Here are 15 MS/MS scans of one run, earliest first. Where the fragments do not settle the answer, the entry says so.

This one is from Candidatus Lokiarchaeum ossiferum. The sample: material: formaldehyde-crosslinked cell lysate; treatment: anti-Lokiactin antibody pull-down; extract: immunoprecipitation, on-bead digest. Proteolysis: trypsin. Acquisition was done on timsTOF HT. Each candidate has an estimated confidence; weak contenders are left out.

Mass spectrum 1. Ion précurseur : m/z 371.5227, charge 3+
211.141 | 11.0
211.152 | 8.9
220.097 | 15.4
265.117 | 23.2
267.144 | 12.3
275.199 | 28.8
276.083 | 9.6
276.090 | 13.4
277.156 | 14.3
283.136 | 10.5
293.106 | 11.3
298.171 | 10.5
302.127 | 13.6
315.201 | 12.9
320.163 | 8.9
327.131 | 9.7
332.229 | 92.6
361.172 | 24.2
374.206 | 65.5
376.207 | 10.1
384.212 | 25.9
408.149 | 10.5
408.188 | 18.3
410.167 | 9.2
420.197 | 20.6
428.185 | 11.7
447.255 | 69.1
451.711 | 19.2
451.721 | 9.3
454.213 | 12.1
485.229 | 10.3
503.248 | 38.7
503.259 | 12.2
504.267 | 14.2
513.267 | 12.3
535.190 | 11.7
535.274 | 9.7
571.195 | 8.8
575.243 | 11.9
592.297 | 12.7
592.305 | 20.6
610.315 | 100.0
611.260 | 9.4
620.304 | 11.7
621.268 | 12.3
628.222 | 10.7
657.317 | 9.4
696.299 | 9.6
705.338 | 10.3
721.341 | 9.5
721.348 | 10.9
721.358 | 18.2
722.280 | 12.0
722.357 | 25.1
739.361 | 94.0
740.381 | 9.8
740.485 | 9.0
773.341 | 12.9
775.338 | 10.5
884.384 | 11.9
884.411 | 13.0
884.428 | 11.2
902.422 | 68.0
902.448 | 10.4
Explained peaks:
y3 +GKK	332.229
y4 +D	447.255
y5 +Y	610.315
y6 +E	739.361
y7 +Y	902.422
y7^2+	451.721
b2 +PI	211.141
b3 +Y	374.206
b4 +E	503.248
y3-17	315.201
y5-18	592.305
y6-18	721.348
y6-18^2+	361.172
y7-18	884.411
IY internal	277.156
Best hit: PIYEYDGKK (confident, 99%)
Formula: C52H77N11O16 | Bond coverage: 5 of 8 | Taxon: Candidatus Lokiarchaeum

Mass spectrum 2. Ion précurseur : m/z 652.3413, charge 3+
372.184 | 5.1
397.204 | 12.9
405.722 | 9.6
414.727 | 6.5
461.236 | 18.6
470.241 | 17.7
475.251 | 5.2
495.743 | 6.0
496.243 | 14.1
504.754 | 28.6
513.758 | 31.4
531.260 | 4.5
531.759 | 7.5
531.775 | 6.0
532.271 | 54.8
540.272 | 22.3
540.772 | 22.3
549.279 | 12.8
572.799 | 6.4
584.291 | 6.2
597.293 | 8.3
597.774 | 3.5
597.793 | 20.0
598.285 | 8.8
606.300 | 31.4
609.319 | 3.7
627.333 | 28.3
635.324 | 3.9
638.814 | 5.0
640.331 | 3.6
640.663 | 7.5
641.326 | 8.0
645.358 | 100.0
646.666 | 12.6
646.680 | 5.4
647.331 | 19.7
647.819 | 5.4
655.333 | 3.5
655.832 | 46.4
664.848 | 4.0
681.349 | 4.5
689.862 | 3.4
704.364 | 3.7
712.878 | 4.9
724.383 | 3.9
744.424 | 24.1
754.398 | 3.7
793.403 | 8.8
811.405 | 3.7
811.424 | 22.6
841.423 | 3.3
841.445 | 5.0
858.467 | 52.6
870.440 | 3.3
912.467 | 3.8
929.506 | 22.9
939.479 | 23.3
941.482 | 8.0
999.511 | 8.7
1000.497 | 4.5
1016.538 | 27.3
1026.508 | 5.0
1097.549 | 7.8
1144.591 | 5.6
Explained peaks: no ion series assigned
Best hit: unassigned

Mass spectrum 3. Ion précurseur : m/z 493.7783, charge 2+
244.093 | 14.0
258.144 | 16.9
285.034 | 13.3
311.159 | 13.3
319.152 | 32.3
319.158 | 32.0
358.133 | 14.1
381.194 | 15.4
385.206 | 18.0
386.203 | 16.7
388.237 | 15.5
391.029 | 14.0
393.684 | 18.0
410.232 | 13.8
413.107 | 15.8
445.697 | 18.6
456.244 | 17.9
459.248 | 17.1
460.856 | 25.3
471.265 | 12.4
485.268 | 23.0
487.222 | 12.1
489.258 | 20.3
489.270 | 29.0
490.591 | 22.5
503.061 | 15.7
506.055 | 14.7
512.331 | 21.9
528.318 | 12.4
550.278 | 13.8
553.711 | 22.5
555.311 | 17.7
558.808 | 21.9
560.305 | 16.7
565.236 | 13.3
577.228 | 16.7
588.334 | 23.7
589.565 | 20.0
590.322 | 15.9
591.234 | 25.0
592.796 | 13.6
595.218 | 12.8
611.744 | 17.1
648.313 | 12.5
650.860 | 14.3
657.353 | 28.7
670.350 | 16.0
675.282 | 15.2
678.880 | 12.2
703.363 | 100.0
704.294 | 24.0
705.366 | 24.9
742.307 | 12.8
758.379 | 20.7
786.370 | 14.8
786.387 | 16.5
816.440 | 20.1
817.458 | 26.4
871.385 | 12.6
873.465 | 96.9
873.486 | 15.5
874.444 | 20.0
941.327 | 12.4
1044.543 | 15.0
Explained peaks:
y3 +N(deam)GK	319.158
y5 +AV	489.270
y6 +V	588.334
y7 +D	703.363
y8 +I	816.440
y9 +G	873.465
p-17^2+	485.268
GIDV internal	385.206
Best hit: IGIDVAVN(deam)GK (probable, 95%)
Formula: C43H75N11O15 | Bond coverage: 6 of 9 | Taxon: Candidatus Lokiarchaeum

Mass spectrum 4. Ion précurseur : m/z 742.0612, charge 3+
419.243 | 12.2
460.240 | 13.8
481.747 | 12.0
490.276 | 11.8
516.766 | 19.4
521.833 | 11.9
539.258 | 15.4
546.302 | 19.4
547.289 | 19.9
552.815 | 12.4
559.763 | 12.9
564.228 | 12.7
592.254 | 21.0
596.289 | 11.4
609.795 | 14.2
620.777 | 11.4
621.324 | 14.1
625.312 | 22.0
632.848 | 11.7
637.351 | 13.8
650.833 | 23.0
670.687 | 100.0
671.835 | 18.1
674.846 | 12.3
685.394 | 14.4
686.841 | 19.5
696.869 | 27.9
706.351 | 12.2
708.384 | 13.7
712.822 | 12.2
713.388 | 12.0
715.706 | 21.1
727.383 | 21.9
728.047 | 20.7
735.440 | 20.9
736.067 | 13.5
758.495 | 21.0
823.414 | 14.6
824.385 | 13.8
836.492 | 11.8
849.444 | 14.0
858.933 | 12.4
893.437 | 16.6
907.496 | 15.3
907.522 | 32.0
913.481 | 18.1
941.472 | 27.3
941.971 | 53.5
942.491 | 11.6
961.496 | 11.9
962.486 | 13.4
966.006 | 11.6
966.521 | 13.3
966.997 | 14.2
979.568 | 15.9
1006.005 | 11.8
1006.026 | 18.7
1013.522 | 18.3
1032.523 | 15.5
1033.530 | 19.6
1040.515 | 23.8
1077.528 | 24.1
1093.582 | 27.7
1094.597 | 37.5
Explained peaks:
y6	735.440
y7 +T	836.492
y8 +A	907.522
y10 +DA	1093.582
y10^2+	547.289
y13^2+ +EAV	696.869
y18^2+	941.472
y19^3+ +K	670.687
y20^3+ +L	708.384
b9	961.496
b10 +A	1032.523
b10^2+	516.766
b19^2+	966.006
b7-18	713.388
p-18^3+	736.067
y18^2+ 13C	941.971
b10 13C	1033.530
Best hit: TLKGETTTEAVDAATAEK(me)VFK (unlikely, 25%) / TLKGETTTEAVDAATAE(me)KVFK (unlikely, 15%) / another sequence or form (possible, 60%)
Too few site-determining ions to place the modification firmly.

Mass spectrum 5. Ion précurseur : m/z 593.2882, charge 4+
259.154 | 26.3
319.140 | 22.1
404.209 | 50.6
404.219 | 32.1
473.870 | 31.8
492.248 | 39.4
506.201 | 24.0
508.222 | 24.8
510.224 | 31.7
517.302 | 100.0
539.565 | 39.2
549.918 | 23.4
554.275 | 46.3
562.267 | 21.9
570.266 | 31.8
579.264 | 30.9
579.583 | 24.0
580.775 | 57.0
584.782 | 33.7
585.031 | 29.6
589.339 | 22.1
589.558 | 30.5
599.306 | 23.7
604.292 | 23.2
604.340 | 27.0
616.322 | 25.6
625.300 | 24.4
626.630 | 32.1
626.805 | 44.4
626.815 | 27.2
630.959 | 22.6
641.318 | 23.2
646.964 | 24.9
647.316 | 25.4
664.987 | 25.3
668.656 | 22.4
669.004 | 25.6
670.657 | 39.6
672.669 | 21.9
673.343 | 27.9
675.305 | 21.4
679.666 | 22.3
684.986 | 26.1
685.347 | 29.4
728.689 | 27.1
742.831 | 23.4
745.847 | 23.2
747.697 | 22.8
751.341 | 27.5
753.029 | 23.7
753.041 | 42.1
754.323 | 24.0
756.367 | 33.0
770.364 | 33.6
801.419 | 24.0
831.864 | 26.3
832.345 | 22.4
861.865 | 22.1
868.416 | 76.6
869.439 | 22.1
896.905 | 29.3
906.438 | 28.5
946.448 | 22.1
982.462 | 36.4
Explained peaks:
y4	404.219
y5 +L	517.302
y5^2+	259.154
y13^2+	673.343
y17^3+	604.292
b3 +NGF	319.140
b6 +IQS	647.316
b14^2+	770.364
b10-17^2+	562.267
Best hit: NGFIQSLKDDPSQSTNVLGEAK + a sodium ion in place of a proton (+21.982 Da) (site open) (unlikely, 35%) / another sequence or form (likely, 65%)

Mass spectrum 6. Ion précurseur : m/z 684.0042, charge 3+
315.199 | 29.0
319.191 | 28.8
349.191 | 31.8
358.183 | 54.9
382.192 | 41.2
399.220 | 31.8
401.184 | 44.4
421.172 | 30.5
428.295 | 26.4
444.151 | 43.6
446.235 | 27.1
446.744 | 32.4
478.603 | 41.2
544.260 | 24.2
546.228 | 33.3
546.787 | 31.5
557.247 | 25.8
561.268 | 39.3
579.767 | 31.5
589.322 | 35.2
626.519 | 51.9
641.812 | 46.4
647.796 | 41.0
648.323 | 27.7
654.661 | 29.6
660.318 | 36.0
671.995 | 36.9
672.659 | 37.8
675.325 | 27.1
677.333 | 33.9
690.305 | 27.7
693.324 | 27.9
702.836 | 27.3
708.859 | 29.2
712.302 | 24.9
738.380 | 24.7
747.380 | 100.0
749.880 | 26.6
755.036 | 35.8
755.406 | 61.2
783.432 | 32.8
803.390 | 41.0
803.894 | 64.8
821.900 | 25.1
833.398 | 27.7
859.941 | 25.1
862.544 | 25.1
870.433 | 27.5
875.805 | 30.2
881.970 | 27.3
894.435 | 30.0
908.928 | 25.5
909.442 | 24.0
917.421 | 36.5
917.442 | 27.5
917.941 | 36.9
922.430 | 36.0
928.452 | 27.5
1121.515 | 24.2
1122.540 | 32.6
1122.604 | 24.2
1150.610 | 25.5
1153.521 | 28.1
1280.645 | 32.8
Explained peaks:
y7	755.406
y8^2+ +H	446.744
y10^2+ +AE	546.787
y14^2+	803.390
y15^2+ +L	859.941
y16^2+ +D	917.442
y17^3+ +Q	654.661
b11^2+	647.796
y7-17	738.380
y16-17^2+	908.928
b5-18	557.247
y14^2+ 13C	803.894
y16^2+ 13C	917.941
Best hit: SQDLMRPEAEHGFGLFSK selected as M+1 (possible, 55%) / another sequence or form (possible, 45%)

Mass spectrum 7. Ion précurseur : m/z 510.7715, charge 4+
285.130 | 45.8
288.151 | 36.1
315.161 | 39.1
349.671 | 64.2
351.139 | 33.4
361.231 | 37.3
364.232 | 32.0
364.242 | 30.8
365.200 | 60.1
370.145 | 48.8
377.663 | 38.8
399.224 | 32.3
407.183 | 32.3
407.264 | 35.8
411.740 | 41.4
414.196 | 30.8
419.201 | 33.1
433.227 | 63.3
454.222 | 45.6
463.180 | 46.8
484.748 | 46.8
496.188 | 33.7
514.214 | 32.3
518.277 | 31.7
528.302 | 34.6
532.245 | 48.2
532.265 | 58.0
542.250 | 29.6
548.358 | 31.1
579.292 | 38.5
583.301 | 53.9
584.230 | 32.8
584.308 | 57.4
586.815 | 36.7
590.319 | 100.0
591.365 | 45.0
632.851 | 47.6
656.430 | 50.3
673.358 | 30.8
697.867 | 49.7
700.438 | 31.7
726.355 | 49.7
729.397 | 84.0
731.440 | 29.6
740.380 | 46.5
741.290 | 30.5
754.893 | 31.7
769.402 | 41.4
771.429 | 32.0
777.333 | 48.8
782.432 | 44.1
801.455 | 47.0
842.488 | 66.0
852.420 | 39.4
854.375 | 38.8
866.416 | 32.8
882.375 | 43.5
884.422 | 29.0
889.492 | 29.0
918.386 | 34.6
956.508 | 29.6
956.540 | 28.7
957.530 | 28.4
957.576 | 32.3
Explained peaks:
y3 +FLK	407.264
y6 +GHQ	729.397
y6^2+	365.200
y7 +I	842.488
y8 +N	956.540
y9^2+ +V	528.302
b3 +IIH	364.232
b7	740.380
b9 +GS	884.422
b9-18	866.416
Best hit: IIHFGGDGSTVNIGHQFLK (probable, 90%)
Formula: C93H142N26O26 | Bond coverage: 8 of 18 | Taxon: Candidatus Lokiarchaeum | Cleavage: one end was not made by the enzyme

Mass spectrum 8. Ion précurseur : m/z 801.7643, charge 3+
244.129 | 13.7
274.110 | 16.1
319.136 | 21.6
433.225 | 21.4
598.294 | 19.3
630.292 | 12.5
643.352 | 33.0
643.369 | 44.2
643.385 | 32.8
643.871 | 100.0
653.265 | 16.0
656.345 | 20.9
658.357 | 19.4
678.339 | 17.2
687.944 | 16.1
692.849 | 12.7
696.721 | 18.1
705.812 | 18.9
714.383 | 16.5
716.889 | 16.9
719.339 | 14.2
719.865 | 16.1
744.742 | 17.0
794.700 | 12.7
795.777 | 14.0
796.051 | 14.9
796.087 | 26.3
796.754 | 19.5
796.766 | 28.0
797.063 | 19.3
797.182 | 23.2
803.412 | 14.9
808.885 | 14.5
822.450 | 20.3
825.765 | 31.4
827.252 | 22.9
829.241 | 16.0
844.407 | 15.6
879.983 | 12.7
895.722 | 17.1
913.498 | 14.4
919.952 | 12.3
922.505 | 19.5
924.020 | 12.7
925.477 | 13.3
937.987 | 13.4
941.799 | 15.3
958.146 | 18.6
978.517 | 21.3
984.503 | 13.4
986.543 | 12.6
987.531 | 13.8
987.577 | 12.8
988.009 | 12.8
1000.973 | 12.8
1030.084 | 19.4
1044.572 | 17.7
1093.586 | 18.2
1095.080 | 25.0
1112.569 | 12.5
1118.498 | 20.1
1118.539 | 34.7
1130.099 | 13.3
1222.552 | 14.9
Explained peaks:
y12^2+	643.369
y15^2+ +KDD	822.450
y17^2+ +SL	922.505
y18^2+ +Q	986.543
y20^3+ +FI	744.742
b3 +NGF	319.136
b10	1118.539
b20^2+	1093.586
y17-18^2+	913.498
b6-17	630.292
b13-17^2+	692.849
p-17^3+	796.087
Best hit: NGFIQSLKDDPSVSK(me)EILAEAK (unlikely, 15%) / NGFIQSLKDDPSVSKE(me)ILAEAK (unlikely, 10%) / NGFIQSLKDDPSVSKEILAE(me)AK (unlikely, 10%) / another sequence or form (likely, 65%)
Too few site-determining ions to place the modification firmly.

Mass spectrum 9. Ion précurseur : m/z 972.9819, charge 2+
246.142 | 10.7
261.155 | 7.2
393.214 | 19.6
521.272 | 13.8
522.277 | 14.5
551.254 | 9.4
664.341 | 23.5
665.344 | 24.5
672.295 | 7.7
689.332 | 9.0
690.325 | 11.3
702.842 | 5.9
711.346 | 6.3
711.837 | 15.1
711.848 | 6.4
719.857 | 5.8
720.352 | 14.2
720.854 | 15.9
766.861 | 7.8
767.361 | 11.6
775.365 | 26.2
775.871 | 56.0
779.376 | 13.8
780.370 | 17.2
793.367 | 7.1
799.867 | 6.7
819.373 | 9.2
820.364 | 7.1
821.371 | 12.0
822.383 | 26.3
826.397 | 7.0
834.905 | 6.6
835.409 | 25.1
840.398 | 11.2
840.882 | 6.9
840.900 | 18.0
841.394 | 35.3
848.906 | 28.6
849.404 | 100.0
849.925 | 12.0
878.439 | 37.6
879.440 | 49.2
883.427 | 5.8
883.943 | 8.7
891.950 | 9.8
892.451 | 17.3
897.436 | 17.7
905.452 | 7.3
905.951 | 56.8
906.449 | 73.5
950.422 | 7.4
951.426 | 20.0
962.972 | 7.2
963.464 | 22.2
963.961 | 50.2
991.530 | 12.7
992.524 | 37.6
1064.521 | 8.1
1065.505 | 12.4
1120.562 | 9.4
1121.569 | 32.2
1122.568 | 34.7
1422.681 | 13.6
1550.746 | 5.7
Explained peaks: no ion series assigned
Best hit: not identified

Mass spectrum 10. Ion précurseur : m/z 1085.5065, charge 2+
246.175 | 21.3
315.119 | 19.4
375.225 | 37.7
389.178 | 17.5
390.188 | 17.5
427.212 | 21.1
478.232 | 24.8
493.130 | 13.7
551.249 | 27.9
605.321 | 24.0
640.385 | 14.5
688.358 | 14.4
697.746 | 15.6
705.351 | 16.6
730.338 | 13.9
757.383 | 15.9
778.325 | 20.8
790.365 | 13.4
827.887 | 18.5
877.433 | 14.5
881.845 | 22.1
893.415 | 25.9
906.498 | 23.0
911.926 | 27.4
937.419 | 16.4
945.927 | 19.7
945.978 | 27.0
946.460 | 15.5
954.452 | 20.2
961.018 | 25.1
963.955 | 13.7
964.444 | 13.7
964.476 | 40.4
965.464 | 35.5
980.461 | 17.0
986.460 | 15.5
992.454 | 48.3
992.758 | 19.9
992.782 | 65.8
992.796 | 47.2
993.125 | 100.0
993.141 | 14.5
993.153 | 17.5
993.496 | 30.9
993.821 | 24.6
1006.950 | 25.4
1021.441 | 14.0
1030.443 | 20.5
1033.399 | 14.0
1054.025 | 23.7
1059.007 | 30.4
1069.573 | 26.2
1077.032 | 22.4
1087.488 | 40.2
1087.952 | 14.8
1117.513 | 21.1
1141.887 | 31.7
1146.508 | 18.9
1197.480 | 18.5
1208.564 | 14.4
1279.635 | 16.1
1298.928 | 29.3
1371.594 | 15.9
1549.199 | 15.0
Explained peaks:
y3 +EVK	375.225
y8	877.433
b10	1146.508
Best hit: C(cam)LN(deam)C(cam)GAEQIVFGC(cam)ATIEVK (unlikely, 25%) / C(cam)LNC(cam)GAEQIVFGC(cam)ATIEVK selected as M+1 (unlikely, 5%) / C(cam)LNC(cam)GAEQ(deam)IVFGC(cam)ATIEVK (unlikely, 5%) / another sequence or form (likely, 65%)
Deamidation and a 13C precursor both add about 1 Da.

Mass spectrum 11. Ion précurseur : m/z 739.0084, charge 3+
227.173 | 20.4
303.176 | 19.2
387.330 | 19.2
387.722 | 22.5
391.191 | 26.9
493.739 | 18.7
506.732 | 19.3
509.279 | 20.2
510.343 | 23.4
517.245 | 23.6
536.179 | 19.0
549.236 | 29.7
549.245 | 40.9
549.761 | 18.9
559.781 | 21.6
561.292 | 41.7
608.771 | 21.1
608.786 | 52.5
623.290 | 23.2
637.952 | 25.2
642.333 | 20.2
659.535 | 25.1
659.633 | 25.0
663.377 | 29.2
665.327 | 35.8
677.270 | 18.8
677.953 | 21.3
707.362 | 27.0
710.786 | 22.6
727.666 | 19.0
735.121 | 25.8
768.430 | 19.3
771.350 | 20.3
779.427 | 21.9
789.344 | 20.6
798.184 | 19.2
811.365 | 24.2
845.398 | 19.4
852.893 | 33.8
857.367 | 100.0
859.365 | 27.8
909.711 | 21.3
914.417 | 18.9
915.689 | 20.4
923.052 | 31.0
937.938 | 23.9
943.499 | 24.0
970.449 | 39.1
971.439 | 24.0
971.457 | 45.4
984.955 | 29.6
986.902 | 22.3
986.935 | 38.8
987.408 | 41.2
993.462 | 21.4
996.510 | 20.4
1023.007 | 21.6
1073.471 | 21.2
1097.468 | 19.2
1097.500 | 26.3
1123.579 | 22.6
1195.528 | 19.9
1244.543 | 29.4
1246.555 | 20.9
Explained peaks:
y7	857.367
y8 +I	970.449
y17^2+	993.462
b6	665.327
b10	1097.500
b10^2+	549.245
b11 +F	1244.543
y5-18	623.290
y17-17^2+	984.955
y8 13C	971.457
Best hit: DILDHALDM(ox)GFISEEMYAK selected as M+1 (possible, 55%) / another sequence or form (possible, 45%)

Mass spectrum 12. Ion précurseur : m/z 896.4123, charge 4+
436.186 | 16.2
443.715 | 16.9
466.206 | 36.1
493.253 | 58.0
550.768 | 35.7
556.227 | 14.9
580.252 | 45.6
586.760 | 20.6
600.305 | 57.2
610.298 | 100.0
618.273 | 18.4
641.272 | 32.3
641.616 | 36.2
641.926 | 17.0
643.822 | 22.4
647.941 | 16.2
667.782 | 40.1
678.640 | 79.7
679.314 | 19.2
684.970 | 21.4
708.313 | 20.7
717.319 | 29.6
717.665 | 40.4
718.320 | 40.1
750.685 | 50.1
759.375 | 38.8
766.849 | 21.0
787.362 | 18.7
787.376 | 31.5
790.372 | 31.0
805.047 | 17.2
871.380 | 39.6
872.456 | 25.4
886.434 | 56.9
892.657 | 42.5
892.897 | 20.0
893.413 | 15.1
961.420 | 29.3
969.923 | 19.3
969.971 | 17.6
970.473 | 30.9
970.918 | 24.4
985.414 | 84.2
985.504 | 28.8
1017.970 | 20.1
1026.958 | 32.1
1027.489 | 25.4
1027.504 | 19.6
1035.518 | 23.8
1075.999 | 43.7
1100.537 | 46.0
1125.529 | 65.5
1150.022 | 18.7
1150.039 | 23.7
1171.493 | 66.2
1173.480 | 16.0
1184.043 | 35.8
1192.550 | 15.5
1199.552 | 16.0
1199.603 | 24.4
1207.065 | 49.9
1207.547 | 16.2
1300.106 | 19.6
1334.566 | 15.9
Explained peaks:
y6	759.375
y7 +I	872.456
y8 +Y	1035.518
y15^2+	969.971
y16^2+ +D	1027.489
y19^2+ +SQD	1192.550
b7	787.362
b8 +V	886.434
b9 +V	985.504
b10 +D	1100.537
b11 +V	1199.603
y9-18^2+	610.298
y17-18^2+	1075.999
y19-17^2+	1184.043
y15^2+ 13C	970.473
Best hit: TPEVTC(cam)VVVDVSQDDPEVQFTW(ox)YINNEQVR (unlikely, 25%) / TPEVTC(cam)VVVDVSQDDP(ox)EVQFTWYINNEQVR (unlikely, 10%) / another sequence or form (likely, 65%)
Too few site-determining ions to place the modification firmly.

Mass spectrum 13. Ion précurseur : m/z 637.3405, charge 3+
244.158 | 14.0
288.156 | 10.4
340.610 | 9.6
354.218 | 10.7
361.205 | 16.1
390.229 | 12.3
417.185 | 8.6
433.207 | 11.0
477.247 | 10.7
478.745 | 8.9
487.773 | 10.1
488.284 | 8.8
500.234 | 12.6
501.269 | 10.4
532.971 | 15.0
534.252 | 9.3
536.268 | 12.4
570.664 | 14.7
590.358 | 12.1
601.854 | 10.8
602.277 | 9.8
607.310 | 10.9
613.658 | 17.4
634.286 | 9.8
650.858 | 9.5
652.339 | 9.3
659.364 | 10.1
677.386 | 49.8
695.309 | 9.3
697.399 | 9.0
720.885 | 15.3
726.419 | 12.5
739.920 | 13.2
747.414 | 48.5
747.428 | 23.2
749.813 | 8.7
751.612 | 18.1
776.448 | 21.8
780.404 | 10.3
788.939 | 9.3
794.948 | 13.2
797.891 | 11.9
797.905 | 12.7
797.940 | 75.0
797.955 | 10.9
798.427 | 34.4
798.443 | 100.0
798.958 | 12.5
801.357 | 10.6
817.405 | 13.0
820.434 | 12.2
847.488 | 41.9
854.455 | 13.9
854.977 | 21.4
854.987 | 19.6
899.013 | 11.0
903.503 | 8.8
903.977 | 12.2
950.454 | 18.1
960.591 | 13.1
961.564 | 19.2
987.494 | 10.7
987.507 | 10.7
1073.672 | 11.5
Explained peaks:
y3 +DKK	390.229
y5 +LS	590.358
y6 +S	677.386
y7 +V	776.448
y8 +A	847.488
y9 +L	960.591
y10 +I	1073.672
y11^2+ +E	601.854
y13^2+ +TW(kyn)	747.414
y14^2+ +T	797.940
b8	950.454
y6-18	659.364
y14-18^2+	788.939
b5-18	500.234
a3	288.156
W(kyn)EI internal	433.207
y14^2+ 13C	798.443
Best hit: DSITTW(kyn)EILAVSLSDKK (probable, 90%)
Formula: C84H140N20O30 | Bond coverage: 10 of 16 | Taxon: Bos taurus

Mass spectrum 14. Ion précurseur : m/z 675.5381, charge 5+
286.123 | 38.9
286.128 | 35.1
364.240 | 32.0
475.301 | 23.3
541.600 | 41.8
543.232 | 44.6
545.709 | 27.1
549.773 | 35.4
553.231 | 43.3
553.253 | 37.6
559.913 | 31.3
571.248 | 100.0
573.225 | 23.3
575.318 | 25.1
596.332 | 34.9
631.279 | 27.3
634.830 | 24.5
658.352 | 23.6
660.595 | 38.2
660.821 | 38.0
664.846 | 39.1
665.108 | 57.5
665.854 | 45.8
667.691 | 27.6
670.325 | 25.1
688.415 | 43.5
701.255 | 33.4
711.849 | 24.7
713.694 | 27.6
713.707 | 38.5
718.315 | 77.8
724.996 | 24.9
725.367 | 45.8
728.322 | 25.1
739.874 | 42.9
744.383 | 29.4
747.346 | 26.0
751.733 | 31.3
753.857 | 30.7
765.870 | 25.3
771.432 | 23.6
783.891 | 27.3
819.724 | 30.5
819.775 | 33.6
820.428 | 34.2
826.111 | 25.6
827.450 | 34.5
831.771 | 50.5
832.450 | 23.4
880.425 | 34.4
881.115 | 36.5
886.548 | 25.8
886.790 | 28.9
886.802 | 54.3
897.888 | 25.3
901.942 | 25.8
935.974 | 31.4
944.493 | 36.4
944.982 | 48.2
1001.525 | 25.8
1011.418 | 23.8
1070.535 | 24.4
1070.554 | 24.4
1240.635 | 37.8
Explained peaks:
y10^2+	596.332
y12^2+ +EE	725.367
y16^2+	944.493
y17^3+ +L	667.691
y21^3+	831.771
b5	571.248
b6 +F	718.315
b22^3+	880.425
y16-17^2+	935.974
b5-18	553.231
b13-17^2+	783.891
Best hit: EQQNAFYEILHLPNLNEEQRN(deam)GFIQSLK (possible, 55%) / EQQNAFYEILHLPNLNEEQRNGFIQ(deam)SLK (unlikely, 5%) / EQQNAFYEILHLPNLNEEQ(deam)RNGFIQSLK (unlikely, 5%) / another sequence or form (unlikely, 35%)
Too few site-determining ions to place the modification firmly.

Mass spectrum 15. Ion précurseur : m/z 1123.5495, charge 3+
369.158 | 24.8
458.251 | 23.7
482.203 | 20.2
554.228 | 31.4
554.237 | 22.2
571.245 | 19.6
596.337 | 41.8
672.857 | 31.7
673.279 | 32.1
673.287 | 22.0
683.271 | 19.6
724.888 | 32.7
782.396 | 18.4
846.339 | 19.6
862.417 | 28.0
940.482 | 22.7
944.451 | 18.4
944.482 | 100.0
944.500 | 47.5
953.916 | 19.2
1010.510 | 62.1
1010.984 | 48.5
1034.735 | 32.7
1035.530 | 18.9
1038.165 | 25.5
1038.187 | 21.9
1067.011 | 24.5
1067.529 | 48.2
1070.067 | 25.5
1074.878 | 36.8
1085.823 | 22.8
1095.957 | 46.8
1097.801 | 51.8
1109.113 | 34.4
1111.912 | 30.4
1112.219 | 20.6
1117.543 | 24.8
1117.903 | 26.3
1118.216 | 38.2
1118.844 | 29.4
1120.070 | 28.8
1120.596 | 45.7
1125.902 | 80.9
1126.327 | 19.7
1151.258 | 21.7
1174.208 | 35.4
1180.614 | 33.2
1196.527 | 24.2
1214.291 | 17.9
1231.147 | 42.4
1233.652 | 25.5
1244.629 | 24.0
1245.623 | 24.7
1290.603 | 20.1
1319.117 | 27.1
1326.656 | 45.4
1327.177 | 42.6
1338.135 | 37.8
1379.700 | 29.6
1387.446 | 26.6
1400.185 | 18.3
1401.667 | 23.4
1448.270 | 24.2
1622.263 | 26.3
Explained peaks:
y10^2+	596.337
y13^2+ +NEE	782.396
y16^2+ +PNL	944.482
y18^2+ +NM	1067.011
y21^2+ +EIL	1244.629
b5	571.245
b4-18	482.203
b5-17	554.228
p-18^3+	1117.543
Best hit: EQQNAFYEILNMPNLNEEQRN(deam)GFIQSLK (unlikely, 35%) / EQQNAFYEILNMPNLN(deam)EEQRNGFIQSLK (unlikely, 10%) / another sequence or form (possible, 55%)
Too few site-determining ions to place the modification firmly.